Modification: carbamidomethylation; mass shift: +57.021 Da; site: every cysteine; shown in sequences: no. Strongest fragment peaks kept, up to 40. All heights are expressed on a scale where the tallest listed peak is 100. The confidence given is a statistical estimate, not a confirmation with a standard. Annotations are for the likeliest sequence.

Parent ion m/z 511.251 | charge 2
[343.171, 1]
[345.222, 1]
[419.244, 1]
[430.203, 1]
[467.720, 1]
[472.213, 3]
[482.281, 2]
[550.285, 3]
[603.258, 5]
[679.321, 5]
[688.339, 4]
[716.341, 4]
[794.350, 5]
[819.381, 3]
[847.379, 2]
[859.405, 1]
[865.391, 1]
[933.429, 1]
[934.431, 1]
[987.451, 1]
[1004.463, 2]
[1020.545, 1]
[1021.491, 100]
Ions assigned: 419.244 (y3), 550.285 (y4), 679.321 (y5), 794.350 (y6), 343.171 (b3), 472.213 (b4), 603.258 (b5), 716.341 (b6), 847.379 (b7), 933.429 (y7-NH3), 688.339 (a6), 819.381 (a7), 1021.491 (precursor), 934.431 (y7-NH3 13C)
Peptide: ARDEMLMR
Estimated confidence: near certain, 99%
Runners-up: n/a
Matched intensity: 92%
Backbone bonds with an ion: 6 of 7

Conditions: Species sampled: Caulobacter vibrioides NA1000. The sample: strain: NA1000; material: whole cells. Proteins were proteolysed with trypsin. The mass spectrometer used for acquisition was timsTOF Pro.